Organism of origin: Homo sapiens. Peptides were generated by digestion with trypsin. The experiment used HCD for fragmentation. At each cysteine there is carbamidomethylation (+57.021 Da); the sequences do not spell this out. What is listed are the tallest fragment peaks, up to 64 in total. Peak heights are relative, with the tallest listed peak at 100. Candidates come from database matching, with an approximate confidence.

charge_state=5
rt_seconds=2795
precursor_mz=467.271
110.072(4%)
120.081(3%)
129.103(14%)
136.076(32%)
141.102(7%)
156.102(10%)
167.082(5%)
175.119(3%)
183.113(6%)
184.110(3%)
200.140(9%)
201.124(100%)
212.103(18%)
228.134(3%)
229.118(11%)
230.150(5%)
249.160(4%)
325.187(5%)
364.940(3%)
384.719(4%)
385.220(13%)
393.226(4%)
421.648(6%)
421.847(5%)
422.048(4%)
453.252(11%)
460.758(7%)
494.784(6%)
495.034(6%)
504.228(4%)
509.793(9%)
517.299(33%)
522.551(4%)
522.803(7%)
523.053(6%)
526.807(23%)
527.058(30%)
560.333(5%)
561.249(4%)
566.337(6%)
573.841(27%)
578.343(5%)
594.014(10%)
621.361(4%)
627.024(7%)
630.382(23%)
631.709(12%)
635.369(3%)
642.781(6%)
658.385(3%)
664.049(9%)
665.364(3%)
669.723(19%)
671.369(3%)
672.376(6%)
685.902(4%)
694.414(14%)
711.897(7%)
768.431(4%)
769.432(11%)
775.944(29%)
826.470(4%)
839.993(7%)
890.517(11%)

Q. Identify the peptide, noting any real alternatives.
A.
1. DIPNLTKYQIILARDQFRK - firm, 99%

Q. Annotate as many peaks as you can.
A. a2+ (201.12), y8++ (517.30), immonium Y (136.08), y12++ (775.94), y9++ (573.84), y10++ (630.38), y16+++ (669.72), int(PN) (212.10), y11++ (694.41), y1-H2O+ (129.10), y15+++ (631.71), y14++ (890.52), b2+ (229.12), y14+++ (594.01), int(NL-CO) (200.14), y13++ (839.99), y7++ (460.76), y17^5 (421.65), y13+++ (560.33), y4+ (578.34), int(IPN) (325.19), y17^5 isotope (421.85), int(TK) (230.15), y11-NH3++ (685.90), y17^5 2nd isotope (422.05), int(PN-CO) (184.11), immonium F (120.08), int(NL) (228.13)